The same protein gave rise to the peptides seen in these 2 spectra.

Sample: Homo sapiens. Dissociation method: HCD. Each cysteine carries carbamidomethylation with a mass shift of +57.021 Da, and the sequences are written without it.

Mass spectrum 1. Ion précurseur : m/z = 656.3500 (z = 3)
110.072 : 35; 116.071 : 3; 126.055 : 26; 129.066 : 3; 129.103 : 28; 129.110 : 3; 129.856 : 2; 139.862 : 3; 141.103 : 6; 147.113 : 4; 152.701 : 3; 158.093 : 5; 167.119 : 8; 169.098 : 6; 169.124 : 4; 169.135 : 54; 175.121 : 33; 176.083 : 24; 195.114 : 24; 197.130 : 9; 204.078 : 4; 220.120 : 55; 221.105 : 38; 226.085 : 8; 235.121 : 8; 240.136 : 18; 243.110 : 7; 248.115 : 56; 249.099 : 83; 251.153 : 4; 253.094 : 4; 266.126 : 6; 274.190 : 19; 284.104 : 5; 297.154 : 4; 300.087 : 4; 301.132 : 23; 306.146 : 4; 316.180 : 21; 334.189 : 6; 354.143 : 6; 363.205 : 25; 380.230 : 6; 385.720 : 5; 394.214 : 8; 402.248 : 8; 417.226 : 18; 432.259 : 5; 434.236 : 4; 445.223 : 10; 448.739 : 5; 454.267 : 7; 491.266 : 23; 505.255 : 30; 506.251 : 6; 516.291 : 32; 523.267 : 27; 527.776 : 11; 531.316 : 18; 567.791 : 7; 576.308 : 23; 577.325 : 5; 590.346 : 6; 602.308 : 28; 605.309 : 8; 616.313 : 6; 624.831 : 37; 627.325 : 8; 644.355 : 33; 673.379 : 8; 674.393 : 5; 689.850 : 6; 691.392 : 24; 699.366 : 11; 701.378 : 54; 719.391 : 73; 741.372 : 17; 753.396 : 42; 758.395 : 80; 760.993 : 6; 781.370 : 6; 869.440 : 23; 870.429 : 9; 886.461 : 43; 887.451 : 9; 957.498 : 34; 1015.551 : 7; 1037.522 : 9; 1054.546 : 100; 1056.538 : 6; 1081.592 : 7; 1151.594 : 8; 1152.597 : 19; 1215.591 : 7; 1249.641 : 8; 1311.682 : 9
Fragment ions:
175.12  y1+
274.19  y2+
402.25  y3+
516.29  y4+
644.36  y5+
758.40  y6+
886.46  y7+
957.50  y8+
1054.55  y9+
527.78  y9++
1151.59  y10+
576.31  y10++
624.83  y11++
523.27  b4+
719.39  b6+
1081.59  b10+
158.09  y1-NH3+
627.33  y5-NH3+
741.37  y6-NH3+
869.44  y7-NH3+
1037.52  y9-NH3+
567.79  y10-NH3++
616.31  y11-NH3++
240.14  b2-H2O+
505.26  b4-H2O+
602.31  b5-H2O+
701.38  b6-H2O+
448.74  b8-NH3++
691.39  a6+
141.10  int PA-CO
167.12  int PP-CO
169.10  int PA
169.14  int PV-CO
195.11  int PP
197.13  int PV
235.12  int HP
243.11  int QN
266.13  int QH
334.19  int HPV
363.21  int PPPA
394.21  int PPAQ
491.27  int PPPAQ
605.31  int PPPAQN
110.07  imm. H
Match: EKQHPVPPPAQNQNQVR, very strong

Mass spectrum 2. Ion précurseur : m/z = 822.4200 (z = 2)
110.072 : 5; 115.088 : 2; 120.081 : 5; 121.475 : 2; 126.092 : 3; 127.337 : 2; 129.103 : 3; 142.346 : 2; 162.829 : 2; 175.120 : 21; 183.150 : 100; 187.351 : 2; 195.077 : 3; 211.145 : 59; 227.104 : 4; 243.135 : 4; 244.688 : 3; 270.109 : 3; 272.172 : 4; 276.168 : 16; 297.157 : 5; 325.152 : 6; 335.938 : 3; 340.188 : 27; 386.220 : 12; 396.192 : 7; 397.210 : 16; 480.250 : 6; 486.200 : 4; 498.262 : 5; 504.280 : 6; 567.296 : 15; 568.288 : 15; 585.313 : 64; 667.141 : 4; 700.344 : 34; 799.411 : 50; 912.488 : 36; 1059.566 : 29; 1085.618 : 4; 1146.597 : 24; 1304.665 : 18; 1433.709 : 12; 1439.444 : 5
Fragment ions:
272.17  y2+
386.22  y3+
585.31  y5+
700.34  y6+
799.41  y7+
912.49  y8+
1059.57  y9+
1146.60  y10+
1304.67  y12+
1433.71  y13+
211.15  b2+
340.19  b3+
397.21  b4+
498.26  b5+
568.29  y5-NH3+
480.25  b5-H2O+
183.15  a2+
243.14  int LE
120.08  imm. F
Match: PLEGTSFIVDQANRP, strong

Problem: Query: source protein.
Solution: Zyxin (ZYX, Q15942).

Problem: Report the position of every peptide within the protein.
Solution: EKQHPVPPPAQNQNQVR (327-343), PLEGTSFIVDQANRP (476-490).

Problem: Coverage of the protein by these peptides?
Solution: 6%, that is 32 of 572 residues.